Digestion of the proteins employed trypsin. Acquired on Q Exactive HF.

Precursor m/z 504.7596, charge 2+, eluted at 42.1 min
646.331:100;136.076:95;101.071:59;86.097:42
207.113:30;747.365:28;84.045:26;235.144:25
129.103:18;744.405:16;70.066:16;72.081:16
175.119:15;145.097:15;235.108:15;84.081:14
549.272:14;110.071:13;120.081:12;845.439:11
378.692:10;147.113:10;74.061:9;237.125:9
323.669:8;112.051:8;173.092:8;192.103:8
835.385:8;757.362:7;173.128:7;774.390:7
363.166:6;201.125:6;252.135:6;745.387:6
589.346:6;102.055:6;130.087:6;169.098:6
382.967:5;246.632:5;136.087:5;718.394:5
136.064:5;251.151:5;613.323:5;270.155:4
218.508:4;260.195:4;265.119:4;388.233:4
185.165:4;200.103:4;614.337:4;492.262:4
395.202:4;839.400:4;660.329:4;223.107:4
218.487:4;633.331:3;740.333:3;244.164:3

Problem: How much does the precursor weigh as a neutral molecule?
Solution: First m/z − 1.00728, then × 2: 1007.505 Da.

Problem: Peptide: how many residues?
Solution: It contains 9 residues.

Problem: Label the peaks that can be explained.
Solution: 147.113 [y1 +K] | 395.202 [b3 +KEH] | 492.262 [b4 +P] | 246.632 [b4²⁺] | 549.272 [b5 +G] | 646.331 [b6 +P] | 323.669 [b6²⁺] | 129.103 [y1-H2O] | 130.087 [y1-NH3] | 252.135 [PGP internal] | 70.066 [imm P] | 84.045 [imm E-H2O] | 84.081 [imm K-NH3] | 102.055 [imm E] | 110.071 [imm H]

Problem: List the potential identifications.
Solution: KEHPGPSEK
Assignment confidence: 98%

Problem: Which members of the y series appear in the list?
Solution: y1.

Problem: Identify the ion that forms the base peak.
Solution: m/z 646.331 = b6; the first 6 residues (KEHPGP), charge 1+.

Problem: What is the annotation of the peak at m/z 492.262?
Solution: m/z 492.262: b4, the first 4 residues (KEHP), charge 1+.